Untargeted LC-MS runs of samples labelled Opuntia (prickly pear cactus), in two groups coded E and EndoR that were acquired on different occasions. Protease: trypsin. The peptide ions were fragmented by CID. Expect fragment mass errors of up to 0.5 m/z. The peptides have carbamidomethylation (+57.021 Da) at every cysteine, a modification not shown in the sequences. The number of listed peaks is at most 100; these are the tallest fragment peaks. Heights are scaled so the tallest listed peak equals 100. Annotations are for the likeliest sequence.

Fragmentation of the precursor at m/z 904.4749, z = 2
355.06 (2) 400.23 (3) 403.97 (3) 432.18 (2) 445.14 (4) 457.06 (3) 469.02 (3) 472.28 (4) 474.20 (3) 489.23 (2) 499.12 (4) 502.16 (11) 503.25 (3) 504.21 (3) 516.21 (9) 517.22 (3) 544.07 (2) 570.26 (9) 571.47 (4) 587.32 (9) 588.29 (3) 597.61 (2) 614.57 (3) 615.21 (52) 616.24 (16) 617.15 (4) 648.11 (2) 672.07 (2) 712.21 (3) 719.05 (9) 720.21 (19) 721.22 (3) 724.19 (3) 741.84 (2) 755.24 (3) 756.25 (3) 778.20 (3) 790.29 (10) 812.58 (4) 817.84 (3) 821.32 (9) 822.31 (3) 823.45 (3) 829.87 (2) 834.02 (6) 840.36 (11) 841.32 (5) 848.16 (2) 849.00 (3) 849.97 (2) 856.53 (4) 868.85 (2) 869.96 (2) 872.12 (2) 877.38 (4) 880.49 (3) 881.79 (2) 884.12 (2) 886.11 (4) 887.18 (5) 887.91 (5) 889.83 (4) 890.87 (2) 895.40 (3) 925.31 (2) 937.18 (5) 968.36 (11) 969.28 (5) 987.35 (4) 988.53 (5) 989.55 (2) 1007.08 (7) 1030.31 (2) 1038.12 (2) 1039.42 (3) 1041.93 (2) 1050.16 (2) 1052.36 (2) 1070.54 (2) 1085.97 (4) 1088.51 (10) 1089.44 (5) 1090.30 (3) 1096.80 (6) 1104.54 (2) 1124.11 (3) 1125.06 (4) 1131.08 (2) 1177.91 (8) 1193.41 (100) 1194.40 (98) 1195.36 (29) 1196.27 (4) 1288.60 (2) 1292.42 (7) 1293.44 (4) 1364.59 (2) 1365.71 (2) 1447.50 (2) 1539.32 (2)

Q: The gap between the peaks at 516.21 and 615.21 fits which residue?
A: Subtraction gives 99.00, which matches the residue mass of valine (V) (99.07).

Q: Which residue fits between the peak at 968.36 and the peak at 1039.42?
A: The spacing comes out at 71.06. That corresponds to alanine (A), residue mass 71.04.

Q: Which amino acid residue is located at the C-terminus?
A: That is lysine (K).

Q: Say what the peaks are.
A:
720.21  y6
821.32  y7
968.36  y8
1039.42  y9
1193.41  y11
445.14  b4
516.21  b5
615.21  b6
840.36  b9
1088.51  b11
1070.54  b11-H2O
587.32  a6
895.40  precursor-H2O++
517.22  b5 iso1
616.24  b6 iso1
721.22  y6 iso1
841.32  b9 iso1
969.28  y8 iso1
1089.44  b11 iso1

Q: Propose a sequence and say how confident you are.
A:
1) AIIFAVPGAFTPTCSQK | near certain